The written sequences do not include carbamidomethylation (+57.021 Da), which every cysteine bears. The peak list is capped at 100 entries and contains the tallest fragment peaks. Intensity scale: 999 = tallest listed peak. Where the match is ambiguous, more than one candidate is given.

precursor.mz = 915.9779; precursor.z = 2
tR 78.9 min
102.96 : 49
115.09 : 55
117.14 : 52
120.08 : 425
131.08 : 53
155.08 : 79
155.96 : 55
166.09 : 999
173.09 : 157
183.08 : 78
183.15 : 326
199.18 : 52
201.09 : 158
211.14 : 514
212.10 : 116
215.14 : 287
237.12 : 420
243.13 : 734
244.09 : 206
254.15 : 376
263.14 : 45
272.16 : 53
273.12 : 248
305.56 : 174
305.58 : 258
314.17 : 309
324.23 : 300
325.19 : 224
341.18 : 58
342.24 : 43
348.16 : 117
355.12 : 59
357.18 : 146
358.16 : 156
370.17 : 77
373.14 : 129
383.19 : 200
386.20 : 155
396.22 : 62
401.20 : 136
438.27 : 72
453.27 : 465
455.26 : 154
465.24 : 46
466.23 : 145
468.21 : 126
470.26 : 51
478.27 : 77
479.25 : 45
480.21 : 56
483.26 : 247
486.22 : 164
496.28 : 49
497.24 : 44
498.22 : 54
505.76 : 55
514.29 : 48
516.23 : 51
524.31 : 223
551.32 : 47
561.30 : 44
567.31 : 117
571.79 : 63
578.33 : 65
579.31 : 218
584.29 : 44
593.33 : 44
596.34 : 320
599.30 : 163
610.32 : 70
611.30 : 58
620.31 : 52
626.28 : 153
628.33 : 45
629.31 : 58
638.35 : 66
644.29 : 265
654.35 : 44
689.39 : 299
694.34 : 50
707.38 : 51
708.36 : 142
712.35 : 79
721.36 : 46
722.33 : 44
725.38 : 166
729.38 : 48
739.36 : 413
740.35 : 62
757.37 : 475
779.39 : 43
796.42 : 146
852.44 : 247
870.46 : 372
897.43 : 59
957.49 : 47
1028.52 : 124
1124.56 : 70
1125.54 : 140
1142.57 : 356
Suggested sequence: GTLEDQIISANPLLEAF (99%)
Molecular formula: C82H131N19O28
Theoretical neutral mass: 1829.9411 Da
Explained intensity: 56%
Backbone bonds with an ion: 12 of 16
Cleavage: one end was not made by the enzyme
Fragment annotation: 166.09 y1 | 757.37 b7 | 453.27 int. PLLE | 120.08 Imm-F | 237.12 y2 | 739.36 b7-18 | 254.15 b3-18 | 870.46 b8 | 1142.57 b11 | 314.17 int. LEA | 324.23 int. PLL | 689.39 y6 | 644.29 b6 | 273.12 int. SAN | 852.44 b8-18 | 325.19 int. NPL | 524.31 int. PLLEA | 383.19 b4-18 | 486.22 int. LEDQ | 358.16 int. LED | 386.20 int. ISAN | 626.28 b6-18 | 357.18 int. DQI | 1125.54 b11-17 | 401.20 b4 | 373.14 int. EDQ | 1028.52 b10 | 348.16 y3-18 | 370.17 int. SANP | 438.27 int. NPLL | 1124.56 b11-18 | 740.35 b7-17 | 396.22 int. ANPL | 355.12 int. EDQ-18 | 498.22 b5-18 | 131.08 a2 | 272.16 b3 | 470.26 int. DQII | 516.23 b5 | 729.38 a7 | 957.49 b9 | 479.25 y4

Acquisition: The sample under study is from Mus musculus. Sample conditions: treatment: pulsed SILAC heavy lysine diet. Proteolytic enzyme: trypsin. Fragmented using HCD.